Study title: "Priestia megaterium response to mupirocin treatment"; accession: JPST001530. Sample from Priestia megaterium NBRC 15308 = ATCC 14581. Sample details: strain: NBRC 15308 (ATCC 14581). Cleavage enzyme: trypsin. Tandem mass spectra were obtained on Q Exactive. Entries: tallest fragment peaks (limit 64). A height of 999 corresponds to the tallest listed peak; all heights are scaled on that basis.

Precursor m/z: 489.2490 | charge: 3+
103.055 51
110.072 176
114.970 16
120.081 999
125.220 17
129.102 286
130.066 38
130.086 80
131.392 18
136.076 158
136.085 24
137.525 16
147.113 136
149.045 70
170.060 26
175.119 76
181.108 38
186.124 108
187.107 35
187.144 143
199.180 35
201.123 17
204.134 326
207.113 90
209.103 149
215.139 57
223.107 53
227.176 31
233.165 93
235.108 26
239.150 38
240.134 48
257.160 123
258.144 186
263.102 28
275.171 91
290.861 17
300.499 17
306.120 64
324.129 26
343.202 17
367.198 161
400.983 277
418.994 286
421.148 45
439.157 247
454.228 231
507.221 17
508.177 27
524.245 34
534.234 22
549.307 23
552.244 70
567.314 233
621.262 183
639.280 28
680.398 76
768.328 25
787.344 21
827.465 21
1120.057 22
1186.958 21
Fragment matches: 147.113: y1 +K, 204.134: y2 +G, 367.198: y3 +Y, 454.228: y4 +S, 567.314: y5 +L, 680.398: y6 +L, 827.465: y7 +F, 209.103: b2 +HA, 324.129: b3 +D, 439.157: b4 +D, 552.244: b5 +L, 639.280: b6 +S, 129.102: y1-H2O, 130.086: y1-NH3, 186.124: y2-H2O, 187.107: y2-NH3, 549.307: y5-H2O, 306.120: b3-H2O, 421.148: b4-H2O, 534.234: b5-H2O, 621.262: b6-H2O, 768.328: b7-H2O, 181.108: a2, 524.245: a5, 199.180: int. LL-CO, 201.123: int. LS, 207.113: int. SF-CO, 227.176: int. LL, 235.108: int. SF, 110.072: imm(H), 120.081: imm(F), 136.076: imm(Y)
Match: HADDLSFLLSYGK
Confidence in the match: 0.99
Modifications: none | Elemental formula: C67H100N16O21 | Calculated mass: 1464.7249 Da | Intensity explained: 68% | Backbone bonds with an ion: 11 of 12 | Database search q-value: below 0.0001 | Measured neutral mass: 1464.725 Da | Order not shown by the fragments: H1-A2